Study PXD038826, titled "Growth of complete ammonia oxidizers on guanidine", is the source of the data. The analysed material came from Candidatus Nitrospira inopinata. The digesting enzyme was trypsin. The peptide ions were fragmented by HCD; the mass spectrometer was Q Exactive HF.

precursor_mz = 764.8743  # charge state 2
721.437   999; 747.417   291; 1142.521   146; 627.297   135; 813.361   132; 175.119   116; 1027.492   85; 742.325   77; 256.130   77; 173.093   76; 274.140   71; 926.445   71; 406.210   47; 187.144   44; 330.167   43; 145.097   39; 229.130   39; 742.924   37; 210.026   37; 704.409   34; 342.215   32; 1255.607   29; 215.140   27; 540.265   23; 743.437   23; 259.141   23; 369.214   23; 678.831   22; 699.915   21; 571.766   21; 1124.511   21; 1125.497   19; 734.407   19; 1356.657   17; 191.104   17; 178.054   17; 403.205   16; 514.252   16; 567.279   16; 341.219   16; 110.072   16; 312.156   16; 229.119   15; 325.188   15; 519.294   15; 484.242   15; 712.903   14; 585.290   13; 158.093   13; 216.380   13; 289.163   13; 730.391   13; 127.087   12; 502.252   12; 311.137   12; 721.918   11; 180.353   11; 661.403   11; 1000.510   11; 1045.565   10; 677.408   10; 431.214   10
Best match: TATIDTLADSHNNR (99%)
Formula: C61H101N21O25
Cleavages seen: 12 of 13
Protein's organism: Candidatus Nitrospira
Neutral mass: 1527.734 Da
Residues the ladder does not order: T1-A2
Peak assignments:
| m/z | ion |
|---|---|
| 110.072 | H immonium |
| 145.097 | a2 |
| 158.093 | y1-NH3 |
| 173.093 | b2 |
| 175.119 | y1 |
| 256.130 | b3-H2O |
| 274.140 | b3 |
| 289.163 | y2 |
| 312.156 | internal-TID-H2O |
| 330.167 | internal-TID |
| 369.214 | b4-H2O |
| 403.205 | y3 |
| 431.214 | internal-TIDT |
| 484.242 | b5-H2O |
| 502.252 | b5 |
| 514.252 | y9^2 |
| 540.265 | y4 |
| 571.766 | y10^2 |
| 585.290 | b6-H2O |
| 627.297 | y5 |
| 678.831 | y12^2 |
| 742.325 | y6 |
| 813.361 | y7 |
| 926.445 | y8 |
| 1027.492 | y9 |
| 1124.511 | y10-H2O |
| 1125.497 | y10-NH3 |
| 1142.521 | y10 |
| 1255.607 | y11 |
| 1356.657 | y12 |